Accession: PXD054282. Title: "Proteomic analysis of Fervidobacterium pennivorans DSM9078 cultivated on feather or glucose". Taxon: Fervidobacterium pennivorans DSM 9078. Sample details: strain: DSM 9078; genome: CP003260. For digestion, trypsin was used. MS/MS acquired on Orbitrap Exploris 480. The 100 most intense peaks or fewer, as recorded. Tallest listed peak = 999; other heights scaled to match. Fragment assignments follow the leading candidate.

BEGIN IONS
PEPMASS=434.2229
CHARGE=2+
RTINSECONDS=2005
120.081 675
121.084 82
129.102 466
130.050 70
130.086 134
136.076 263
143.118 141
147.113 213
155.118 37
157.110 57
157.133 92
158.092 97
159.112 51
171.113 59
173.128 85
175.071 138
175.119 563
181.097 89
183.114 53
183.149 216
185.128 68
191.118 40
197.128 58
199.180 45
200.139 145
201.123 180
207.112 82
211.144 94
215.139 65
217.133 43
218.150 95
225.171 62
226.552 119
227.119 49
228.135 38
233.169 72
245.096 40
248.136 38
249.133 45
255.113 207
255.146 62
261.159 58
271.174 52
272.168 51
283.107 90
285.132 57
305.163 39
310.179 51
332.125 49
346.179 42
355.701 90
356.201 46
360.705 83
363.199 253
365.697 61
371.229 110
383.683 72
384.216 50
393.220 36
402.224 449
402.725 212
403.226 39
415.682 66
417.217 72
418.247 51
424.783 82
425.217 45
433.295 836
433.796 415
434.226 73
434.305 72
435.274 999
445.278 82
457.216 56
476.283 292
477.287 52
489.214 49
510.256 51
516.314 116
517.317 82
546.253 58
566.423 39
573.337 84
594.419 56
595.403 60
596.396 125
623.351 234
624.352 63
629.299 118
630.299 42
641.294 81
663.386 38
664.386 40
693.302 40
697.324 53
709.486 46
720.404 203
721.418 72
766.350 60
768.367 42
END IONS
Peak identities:
imm F	120.081
imm F iso1	121.084
y1-H2O	157.110
y1-NH3	158.092
y1	175.119
b2-CH4SO	181.097
b2	245.096
y6^2	360.705
y3	363.199
prec-CH4SO^2	402.224
prec-CH4SO^2 iso1	402.725
prec-CH4SO^2 iso2	403.226
prec-H2O^2	425.217
prec^2	434.226
y4	476.283
y4 iso1	477.287
y5	623.351
y5 iso1	624.352
y6	720.404
Peptide call: M[+15.9949]PFLSTR
ID confidence: almost certain
Competing matches: none found
Elemental formula: C38H62N10O11S; Theoretical neutral mass: 866.4320 Da; Mass error: -0.9 ppm; Share of listed intensity explained: 29%; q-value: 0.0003; Protein: Glycosyl transferase (Ferpe_0112, H9U9T0); Position in protein: 287-293